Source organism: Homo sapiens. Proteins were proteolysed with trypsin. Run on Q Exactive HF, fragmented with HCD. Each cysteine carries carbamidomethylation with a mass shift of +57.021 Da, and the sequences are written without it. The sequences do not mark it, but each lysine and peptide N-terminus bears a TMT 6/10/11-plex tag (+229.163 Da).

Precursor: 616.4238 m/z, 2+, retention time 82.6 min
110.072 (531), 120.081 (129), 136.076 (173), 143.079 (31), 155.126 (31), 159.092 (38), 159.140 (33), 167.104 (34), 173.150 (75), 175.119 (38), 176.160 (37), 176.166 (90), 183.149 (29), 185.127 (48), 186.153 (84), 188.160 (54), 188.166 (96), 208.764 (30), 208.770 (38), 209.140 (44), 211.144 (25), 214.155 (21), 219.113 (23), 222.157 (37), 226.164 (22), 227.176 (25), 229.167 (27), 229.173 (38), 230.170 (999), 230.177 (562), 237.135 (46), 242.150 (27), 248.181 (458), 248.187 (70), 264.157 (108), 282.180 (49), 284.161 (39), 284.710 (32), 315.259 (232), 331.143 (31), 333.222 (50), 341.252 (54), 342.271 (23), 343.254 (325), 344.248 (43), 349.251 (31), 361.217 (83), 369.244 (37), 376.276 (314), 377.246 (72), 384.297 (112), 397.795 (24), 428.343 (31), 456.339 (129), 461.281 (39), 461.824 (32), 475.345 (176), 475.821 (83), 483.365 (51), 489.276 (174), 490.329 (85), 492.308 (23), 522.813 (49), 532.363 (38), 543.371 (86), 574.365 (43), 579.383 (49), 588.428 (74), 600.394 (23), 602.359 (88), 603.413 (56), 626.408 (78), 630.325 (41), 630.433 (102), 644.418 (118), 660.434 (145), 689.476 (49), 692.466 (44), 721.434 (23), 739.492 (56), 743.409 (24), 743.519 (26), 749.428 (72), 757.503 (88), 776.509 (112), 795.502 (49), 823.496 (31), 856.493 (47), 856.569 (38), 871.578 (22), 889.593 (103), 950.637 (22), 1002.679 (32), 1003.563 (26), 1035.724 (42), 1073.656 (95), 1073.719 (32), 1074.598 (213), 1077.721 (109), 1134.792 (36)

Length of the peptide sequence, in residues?
Residue count: 7.

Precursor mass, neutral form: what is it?
With 1.00728 as the proton mass, (m/z − 1.00728) × 2 = 1230.833 Da.

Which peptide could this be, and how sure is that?
IISTIVK
Confidence in the match: strong
Could also be: ILSTLVK - very weak

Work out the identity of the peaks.
230.170,cleaved tag
343.254,b1
376.276,y1
315.259,a1
475.345,y2
456.339,b2
644.418,b4
776.509,y5
889.593,y6
757.503,b5
543.371,b3
626.408,b4-H2O
588.428,y3
739.492,b5-H2O
689.476,y4
856.569,b6
428.343,a2
871.578,y6-H2O

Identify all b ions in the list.
b1, b2, b3, b4, b5 and b6.

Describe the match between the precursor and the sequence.
The calculated m/z equals 616.4231; accordingly, the error equals +1.1 ppm.

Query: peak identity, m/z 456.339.
m/z 456.339, ion b2, the first 2 residues (II), charge 1+.

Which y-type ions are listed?
y1, y2, y3, y4, y5 and y6.